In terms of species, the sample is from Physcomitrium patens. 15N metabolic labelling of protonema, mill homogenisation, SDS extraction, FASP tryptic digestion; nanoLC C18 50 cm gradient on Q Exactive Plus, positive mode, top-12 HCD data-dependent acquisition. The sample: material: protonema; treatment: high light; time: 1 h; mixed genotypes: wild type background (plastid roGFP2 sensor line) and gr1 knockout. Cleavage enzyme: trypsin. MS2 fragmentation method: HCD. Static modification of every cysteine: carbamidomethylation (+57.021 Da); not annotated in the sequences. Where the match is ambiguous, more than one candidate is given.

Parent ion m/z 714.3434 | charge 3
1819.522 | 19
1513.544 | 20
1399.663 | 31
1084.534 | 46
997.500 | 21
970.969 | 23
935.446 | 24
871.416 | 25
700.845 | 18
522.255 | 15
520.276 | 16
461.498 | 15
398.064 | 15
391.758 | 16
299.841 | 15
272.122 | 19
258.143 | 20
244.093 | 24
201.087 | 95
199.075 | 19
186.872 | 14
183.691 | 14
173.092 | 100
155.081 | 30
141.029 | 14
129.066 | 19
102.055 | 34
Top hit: AEAGADGAVDTVSTQNEIHQK (probable)
Modifications: none; Chemical formula: C87H141N27O36; Explained intensity: 67%; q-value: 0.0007; Protein match: Uncharacterized protein (LOC112277792, A0A2K1ICH6); Neutral mass: 2140.008 Da
Annotation: 997.500 y8, 1084.534 y9, 1399.663 y12, 871.416 y16++, 935.446 y18++, 970.969 y19++, 201.087 b2, 272.122 b3, 258.143 y2-NH3, 173.092 a2, 129.066 int AG, 244.093 int NE, 102.055 imm. E